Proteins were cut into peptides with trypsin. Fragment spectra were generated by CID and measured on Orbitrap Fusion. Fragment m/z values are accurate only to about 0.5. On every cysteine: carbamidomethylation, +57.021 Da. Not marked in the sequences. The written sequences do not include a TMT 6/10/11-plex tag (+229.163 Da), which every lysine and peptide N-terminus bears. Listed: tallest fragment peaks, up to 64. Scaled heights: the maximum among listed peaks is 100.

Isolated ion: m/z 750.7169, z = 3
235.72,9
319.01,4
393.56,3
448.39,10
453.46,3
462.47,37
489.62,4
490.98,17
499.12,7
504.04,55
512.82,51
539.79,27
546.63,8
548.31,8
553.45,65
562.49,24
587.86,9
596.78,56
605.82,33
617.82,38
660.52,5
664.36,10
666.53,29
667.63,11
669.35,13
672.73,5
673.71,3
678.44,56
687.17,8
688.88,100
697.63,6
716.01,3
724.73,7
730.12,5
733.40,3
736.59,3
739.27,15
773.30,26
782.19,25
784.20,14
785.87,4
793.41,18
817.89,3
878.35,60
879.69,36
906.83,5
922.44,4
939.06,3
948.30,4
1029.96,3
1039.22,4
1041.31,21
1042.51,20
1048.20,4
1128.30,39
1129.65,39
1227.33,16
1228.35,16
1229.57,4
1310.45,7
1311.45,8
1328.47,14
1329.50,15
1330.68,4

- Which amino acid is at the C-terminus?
  Arginine (R)

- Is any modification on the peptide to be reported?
  Modifications to report: none.

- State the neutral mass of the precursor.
  Mass (neutral) 2249.129 Da, computed as (m/z − 1.00728) × 3.

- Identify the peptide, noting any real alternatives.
  ASSAAAPHTVSYPDNLTYR, very high

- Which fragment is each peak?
  b11(2+) (605.82) | y5 (666.53) | y5+i (667.63) | y12(2+) (733.40) | y13-NH3(2+) or y13-H2O(2+) (773.30) | y13(2+) (782.19) | y7 (878.35) | b8 (922.44) | y8 (1041.31) | y9 (1128.30) | y10 (1227.33) | y11 (1328.47) | y11+i (1329.50)

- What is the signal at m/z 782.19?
  It is y13(2+) at m/z 782.19: the last 13 residues (PHTVSYPDNLTYR), charge 2+.

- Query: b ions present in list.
  b8 and b11.